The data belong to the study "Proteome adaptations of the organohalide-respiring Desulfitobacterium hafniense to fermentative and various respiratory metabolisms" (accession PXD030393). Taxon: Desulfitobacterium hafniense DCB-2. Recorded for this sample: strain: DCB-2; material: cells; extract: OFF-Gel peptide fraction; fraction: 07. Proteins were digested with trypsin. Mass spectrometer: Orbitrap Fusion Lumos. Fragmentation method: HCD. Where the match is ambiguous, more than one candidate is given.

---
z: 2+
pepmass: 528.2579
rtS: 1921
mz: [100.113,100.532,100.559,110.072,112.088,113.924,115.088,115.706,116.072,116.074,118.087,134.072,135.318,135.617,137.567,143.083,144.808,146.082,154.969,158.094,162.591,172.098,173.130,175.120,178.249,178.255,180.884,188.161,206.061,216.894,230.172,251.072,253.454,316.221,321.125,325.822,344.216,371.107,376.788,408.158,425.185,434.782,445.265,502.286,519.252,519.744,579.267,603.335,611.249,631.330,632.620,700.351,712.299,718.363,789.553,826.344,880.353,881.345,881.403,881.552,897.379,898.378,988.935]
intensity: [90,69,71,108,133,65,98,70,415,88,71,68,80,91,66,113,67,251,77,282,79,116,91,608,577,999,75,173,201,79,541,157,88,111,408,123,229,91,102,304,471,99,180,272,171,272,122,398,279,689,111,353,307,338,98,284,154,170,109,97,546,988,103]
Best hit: [TMT6plex]-NTGESM[Dioxidation]R (fairly high)
PTMs: a TMT 6/10/11-plex tag on the N-terminus and dioxidation on M6; Precursor error: +9.1 ppm; Share of listed intensity explained: 45%; Cleavages seen: 6 of 6; Protein match: Formylmethanofuran dehydrogenase subunit E region (Dhaf_0346, B8G1P0); Neutral mass: 1054.501 Da
Ions assigned:
175.120: y1
425.185: y3
611.249: y5
712.299: y6
344.216: b1
445.265: b2
502.286: b3
631.330: b4
718.363: b5
158.094: y1-NH3
321.125: y2-NH3
408.158: y3-NH3
700.351: b5-H2O
316.221: a1
603.335: a4
519.252: parent-H2O²⁺
519.744: parent-NH3²⁺
112.088: imm R-NH3
230.172: intact tag